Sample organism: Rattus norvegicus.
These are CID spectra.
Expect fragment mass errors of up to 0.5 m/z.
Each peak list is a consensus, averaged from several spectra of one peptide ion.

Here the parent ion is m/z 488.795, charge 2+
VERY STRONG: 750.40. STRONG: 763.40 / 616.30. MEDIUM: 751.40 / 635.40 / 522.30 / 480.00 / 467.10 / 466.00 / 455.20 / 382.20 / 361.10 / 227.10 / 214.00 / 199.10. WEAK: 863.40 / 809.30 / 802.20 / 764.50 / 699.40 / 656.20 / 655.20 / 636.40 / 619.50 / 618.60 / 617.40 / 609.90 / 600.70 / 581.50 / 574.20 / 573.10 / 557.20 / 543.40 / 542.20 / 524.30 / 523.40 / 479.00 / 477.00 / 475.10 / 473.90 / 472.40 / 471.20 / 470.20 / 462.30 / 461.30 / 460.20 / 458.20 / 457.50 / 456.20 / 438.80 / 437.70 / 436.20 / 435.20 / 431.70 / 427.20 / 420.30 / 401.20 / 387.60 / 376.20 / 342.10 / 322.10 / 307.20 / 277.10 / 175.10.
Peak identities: {"199.10": "a2", "227.10": "b2", "322.10": "y2", "342.10": "b3", "427.20": "a4", "435.20": "y3", "436.20": "y3 M+1", "455.20": "b4", "456.20": "b4 M+1", "480.00": "precursor-H2O²⁺", "522.30": "y4", "523.40": "y4 M+1", "542.20": "b5", "635.40": "y5", "636.40": "y5 M+1", "655.20": "b6", "656.20": "b6 M+1", "750.40": "y6", "751.40": "y6 M+1", "863.40": "y7"}
Putative peptide: LLDISLFR
Confidence: confident
Alternatives: n/a
Chemical formula: C46H77N11O12
Share of listed intensity explained: 52%
Order not shown by the fragments: F7-R8